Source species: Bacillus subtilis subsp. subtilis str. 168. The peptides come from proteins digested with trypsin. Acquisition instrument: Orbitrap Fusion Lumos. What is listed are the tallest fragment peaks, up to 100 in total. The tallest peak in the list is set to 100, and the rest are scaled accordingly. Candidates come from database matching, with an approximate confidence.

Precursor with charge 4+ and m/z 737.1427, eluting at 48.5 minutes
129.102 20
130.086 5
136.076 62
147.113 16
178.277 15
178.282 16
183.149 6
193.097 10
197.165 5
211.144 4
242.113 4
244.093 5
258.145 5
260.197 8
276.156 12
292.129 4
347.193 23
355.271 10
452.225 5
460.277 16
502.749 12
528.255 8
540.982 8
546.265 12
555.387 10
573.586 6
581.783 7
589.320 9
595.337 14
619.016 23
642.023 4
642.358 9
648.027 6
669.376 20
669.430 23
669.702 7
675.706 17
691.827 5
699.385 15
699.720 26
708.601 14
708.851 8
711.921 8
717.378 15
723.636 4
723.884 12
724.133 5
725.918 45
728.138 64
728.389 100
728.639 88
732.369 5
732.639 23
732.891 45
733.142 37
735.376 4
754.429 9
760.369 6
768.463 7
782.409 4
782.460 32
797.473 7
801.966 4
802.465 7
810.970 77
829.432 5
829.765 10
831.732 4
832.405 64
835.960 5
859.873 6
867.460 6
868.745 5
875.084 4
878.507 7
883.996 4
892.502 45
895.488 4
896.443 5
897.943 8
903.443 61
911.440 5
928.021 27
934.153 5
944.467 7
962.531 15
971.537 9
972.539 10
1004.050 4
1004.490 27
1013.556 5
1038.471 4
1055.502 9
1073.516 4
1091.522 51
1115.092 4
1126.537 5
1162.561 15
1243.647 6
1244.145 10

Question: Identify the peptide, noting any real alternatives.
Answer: KIISINPANKEEIIGYASTADQELAEK
P(correct): 99%
Alternatives: -

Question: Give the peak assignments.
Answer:
b15^2: 810.970
y7: 832.405
Y immonium: 136.076
y8: 903.443
y10: 1091.522
b16^2: 892.502
b13^2: 725.918
prec-NH3^4: 732.891
prec-NH3^4 iso1: 733.142
b14^2: 782.460
y9: 1004.490
b17^2: 928.021
y3: 347.193
b6: 669.430
b17^3: 619.016
prec-H2O^4: 732.639
b12^2: 669.376
y1-H2O: 129.102
y1: 147.113
y4: 460.277
y6: 717.378
b18-H2O^2: 962.531
y11: 1162.561
b16^3: 595.337
y9^2: 502.749
y2: 276.156
y10^2: 546.265
b5: 555.387
b23^3 iso1: 829.765
b3: 355.271
b23^2 iso1: 1244.145
b18^2: 971.537
y5: 589.320
b15^3: 540.982
y11^2: 581.783
b15-NH3^2: 802.465
b18^3: 648.027
b23^2: 1243.647
b19-NH3^2: 1013.556
y8^2: 452.225
y1-NH3: 130.086
y13^2: 691.827
internal DQ: 244.093
y2-H2O: 258.145
b23^3: 829.432
internal GYA: 292.129
b21^2: 1115.092
b16-NH3^2: 883.996
b15-H2O^2: 801.966
y10-H2O: 1073.516

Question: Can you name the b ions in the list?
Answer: b3, b5, b6, b12, b13, b14, b15, b16, b17, b18, b21 and b23.

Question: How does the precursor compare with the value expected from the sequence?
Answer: Calculated m/z 737.1421 implies an error of +0.8 ppm.

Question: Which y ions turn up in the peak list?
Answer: y1, y2, y3, y4, y5, y6, y7, y8, y9, y10, y11 and y13.

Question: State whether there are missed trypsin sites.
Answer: 2 missed: after K1 and K10.